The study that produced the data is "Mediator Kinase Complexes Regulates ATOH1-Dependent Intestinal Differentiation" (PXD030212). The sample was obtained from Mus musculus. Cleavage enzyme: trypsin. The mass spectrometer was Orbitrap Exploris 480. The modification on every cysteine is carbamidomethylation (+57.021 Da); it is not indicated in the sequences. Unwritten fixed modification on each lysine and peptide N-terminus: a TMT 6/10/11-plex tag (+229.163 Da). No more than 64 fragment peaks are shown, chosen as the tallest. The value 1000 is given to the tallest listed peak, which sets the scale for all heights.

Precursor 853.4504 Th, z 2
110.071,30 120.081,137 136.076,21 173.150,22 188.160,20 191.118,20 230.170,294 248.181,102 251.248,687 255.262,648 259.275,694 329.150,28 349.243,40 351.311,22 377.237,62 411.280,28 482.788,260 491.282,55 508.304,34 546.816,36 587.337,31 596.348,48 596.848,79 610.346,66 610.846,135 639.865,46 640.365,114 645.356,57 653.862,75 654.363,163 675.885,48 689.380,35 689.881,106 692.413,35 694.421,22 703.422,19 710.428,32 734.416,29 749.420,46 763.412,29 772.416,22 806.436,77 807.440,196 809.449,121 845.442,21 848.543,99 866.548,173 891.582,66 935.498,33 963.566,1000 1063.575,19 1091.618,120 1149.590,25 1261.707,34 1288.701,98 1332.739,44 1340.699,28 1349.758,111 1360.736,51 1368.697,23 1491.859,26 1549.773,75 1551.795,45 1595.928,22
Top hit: FNKDQQSAFY
Assignment confidence: 99%
PTMs: only the fixed ones
Formula: C73[13C]8H118N16[15N]2O22
Monoisotopic mass: 1704.8877 Da
Precursor mass error: -0.9 ppm
Bonds covered: 8 of 9
Source protein: Immunoglobulin G-binding protein A (spa, P38507)
Position in protein: 100-109
Species: Staphylococcus aureus
Measured neutral mass: 1704.886 Da
Peptide ends: one end was not made by the enzyme
Order taken from the database: F9-Y10
Labelled peaks:
immonium F	120.08
immonium Y	136.08
whole tag	230.17
y2+	329.15
a1+	349.24
b1+	377.24
b2+	491.28
internal-NKD	587.34
b6++	610.35
b7++	653.86
b8++	689.38
b3+	848.54
b4+	963.57
b5+	1091.62
b7-H2O+	1288.70
b8-NH3+	1360.74